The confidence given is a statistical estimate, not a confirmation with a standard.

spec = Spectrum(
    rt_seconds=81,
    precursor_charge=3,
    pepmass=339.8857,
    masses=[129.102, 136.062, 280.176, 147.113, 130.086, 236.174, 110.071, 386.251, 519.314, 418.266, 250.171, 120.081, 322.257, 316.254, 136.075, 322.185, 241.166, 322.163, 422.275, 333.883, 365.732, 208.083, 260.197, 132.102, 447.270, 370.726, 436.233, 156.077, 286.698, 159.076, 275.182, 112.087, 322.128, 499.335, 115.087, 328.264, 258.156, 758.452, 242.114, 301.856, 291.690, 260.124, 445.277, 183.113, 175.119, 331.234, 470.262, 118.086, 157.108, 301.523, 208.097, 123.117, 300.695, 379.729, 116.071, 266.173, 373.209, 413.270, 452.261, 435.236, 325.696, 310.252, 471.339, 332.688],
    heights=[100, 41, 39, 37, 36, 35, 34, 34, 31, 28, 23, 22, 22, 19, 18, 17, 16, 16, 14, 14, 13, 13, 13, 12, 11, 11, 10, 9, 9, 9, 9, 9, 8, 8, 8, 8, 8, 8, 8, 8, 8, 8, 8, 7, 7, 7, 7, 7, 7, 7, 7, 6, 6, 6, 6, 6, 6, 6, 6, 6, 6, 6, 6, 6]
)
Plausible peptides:
  RTKLTSALK | very strong
Formula: C44H84N14O13
Calculated mass: 1016.6342 Da
Cleavages seen: 7 of 8
Protein: Interferon-induced protein with tetratricopeptide repeats 5 (IFIT5, Q13325)
Taxon: Homo sapiens
Observed mass: 1016.635 Da
Marked peaks:
| m/z | ion |
|---|---|
| 147.113 | y1 |
| 260.197 | y2 |
| 331.234 | y3 |
| 418.266 | y4 |
| 519.314 | y5 |
| 258.156 | b2 |
| 386.251 | b3 |
| 499.335 | b4 |
| 250.171 | b4 2+ |
| 300.695 | b5 2+ |
| 758.452 | b7 |
| 379.729 | b7 2+ |
| 129.102 | y1-H2O |
| 130.086 | y1-NH3 |
| 241.166 | b4-H2O 2+ |
| 291.690 | b5-H2O 2+ |
| 370.726 | b7-H2O 2+ |
| 471.339 | a4 |
| 333.883 | precursor-H2O 3+ |
| 242.114 | internal-TSA-H2O |
| 260.124 | internal-TSA |
| 373.209 | internal-LTSA |
| 112.087 | Imm-R-NH3 |

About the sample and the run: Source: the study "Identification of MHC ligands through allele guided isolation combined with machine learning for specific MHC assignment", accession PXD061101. Sample species: Homo sapiens. Recorded for this sample: strain: LP-1; material: cell line MHC class I immunopeptides; extract: 35% acetonitrile C18 elution. The spectra come from peptides that were not subjected to protease digestion. Instrument: Q Exactive (fragmentation by HCD).